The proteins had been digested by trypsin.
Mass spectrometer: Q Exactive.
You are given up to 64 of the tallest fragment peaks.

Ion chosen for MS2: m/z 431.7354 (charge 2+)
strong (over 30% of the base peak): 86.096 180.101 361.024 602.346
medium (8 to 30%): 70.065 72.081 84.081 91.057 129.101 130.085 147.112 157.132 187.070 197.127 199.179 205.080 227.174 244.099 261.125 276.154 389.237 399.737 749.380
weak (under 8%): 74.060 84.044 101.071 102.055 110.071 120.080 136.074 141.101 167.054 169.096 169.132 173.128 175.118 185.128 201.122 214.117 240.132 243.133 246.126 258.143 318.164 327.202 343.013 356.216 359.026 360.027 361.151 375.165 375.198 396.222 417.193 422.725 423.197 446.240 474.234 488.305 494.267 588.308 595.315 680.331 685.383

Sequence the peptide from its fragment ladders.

The precursor ion (m/z 431.7354, charge 2+) has a neutral mass of 861.456 Da.

We read the y series from the C-terminus, starting from water plus a proton (19.018):
y1 147.112: +128.094 = K
y2 276.154: +129.042 = E
y3 389.237: +113.083 = L/I
y4 488.305: +99.068 = V
y5 602.346: +114.041 = N
y6 749.380: +147.034 = M(+15.99)
From the last y ion to the whole peptide (MH+): 113.08 = L/I

b ladder, read from the N-terminal end, beginning with a proton (1.007):
b2 261.125: +260.118 = a gap that could be L/I + M(+15.99), or P + Y
b3 375.165: +114.040 = N
b4 474.234: +99.069 = V
Difference between MH+ less water and the last b ion: 370.22 = a stretch that the mass alone does not identify

The matching sequence is LM[Oxidation]NVIEK, which has a calculated mass of 861.463 Da. The masses do not tell L from I, so that choice is not read from the ladders.

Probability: 99%
Peaks accounted for:
147.11,y1
276.15,y2
389.24,y3
488.31,y4
602.35,y5
749.38,y6
375.20,y6^2+
261.13,b2
375.17,b3
474.23,b4
129.10,y1-H2O
130.09,y1-NH3
258.14,y2-H2O
685.38,y6-CH4SO
197.13,b2-CH4SO
446.24,a4
399.74,p-CH4SO^2+
422.73,p-H2O^2+
327.20,int. NVI
361.15,int. M[Oxidation]NV
72.08,Imm-V
84.04,Imm-E-H2O
84.08,Imm-K-NH3
86.10,Imm-L/I
102.06,Imm-E